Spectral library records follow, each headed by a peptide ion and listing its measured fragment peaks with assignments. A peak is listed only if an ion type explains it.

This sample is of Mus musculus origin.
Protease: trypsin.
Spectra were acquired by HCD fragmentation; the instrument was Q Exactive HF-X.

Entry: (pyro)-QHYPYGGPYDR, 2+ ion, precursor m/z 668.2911
[
110.072 | 225 [H immonium]
136.076 | 133 [Y immonium]
175.119 | 224 [y1]
221.103 | 183 [a2]
249.098 | 1000 [b2]
384.166 | 65 [a3]
412.161 | 259 [b3]
462.714 | 61 [y8(2+)]
544.245 | 36 [y9(2+)]
550.262 | 19 [y4]
607.284 | 43 [y5]
664.304 | 129 [y6]
827.366 | 77 [y7]
924.420 | 538 [y8]
1087.482 | 53 [y9]
]
Confidence in the match: very high, 99%

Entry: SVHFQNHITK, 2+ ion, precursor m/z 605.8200
[
84.045 | 92 [Q-NH3 immonium]
84.081 | 463 [K-NH3 immonium]
86.097 | 270 [L/I immonium]
110.072 | 1000 [H immonium]
129.102 | 882 [y1-H2O]
130.086 | 173 [y1-NH3]
147.113 | 398 [y1]
159.113 | 463 [a2]
230.150 | 141 [y2-H2O]
248.161 | 652 [y2]
306.156 | 286 [b3-H2O]
324.167 | 503 [b3]
361.245 | 111 [y3]
425.701 | 275 [b7(2+)]
504.259 | 139 [y8-NH3(2+)]
512.770 | 805 [y8(2+)]
713.336 | 80 [b6]
723.379 | 75 [y6-NH3]
740.403 | 155 [y6]
822.404 | 100 [a7]
850.395 | 222 [b7]
887.472 | 405 [y7]
963.473 | 80 [b8]
1007.503 | 22 [y8-NH3]
1024.534 | 117 [y8]
]
Confidence in the match: very high, 99%

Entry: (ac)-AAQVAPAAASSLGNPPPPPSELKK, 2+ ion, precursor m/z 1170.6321
[
169.096 | 11 [int(AP)]
185.092 | 124 [b2]
200.103 | 200 [int(AQ)]
228.134 | 20 [int(QV)]
240.134 | 33 [int(APA)]
299.171 | 63 [int(AQV)]
311.170 | 63 [int(APAA)]
313.150 | 674 [b3]
382.206 | 34 [int(LGNP)]
384.224 | 76 [a4]
398.204 | 48 [int(PAAAS)]
412.218 | 1000 [b4]
483.255 | 550 [b5]
573.305 | 11 [int(PPPPPS)]
580.309 | 69 [b6]
651.345 | 54 [b7]
722.382 | 91 [b8]
793.418 | 84 [b9]
798.470 | 120 [y7]
880.452 | 29 [b10]
895.523 | 262 [y8]
929.507 | 215 [y19(2+)]
992.577 | 236 [y9]
1014.563 | 24 [y21(2+)]
1062.557 | 22 [b12-H2O]
1089.629 | 845 [y10]
1203.674 | 69 [y11]
1243.670 | 14 [y12-NH3]
1260.694 | 158 [y12]
1348.681 | 28 [b15]
1373.780 | 49 [y13]
1460.798 | 59 [y14]
1530.814 | 12 [y15-NH3]
1547.845 | 106 [y15]
1618.878 | 109 [y16]
1689.911 | 61 [y17]
1760.939 | 27 [y18]
1858.016 | 507 [y19]
1912.031 | 17 [y20-NH3]
1929.054 | 135 [y20]
2028.123 | 26 [y21]
]
Confidence in the match: very high, 99%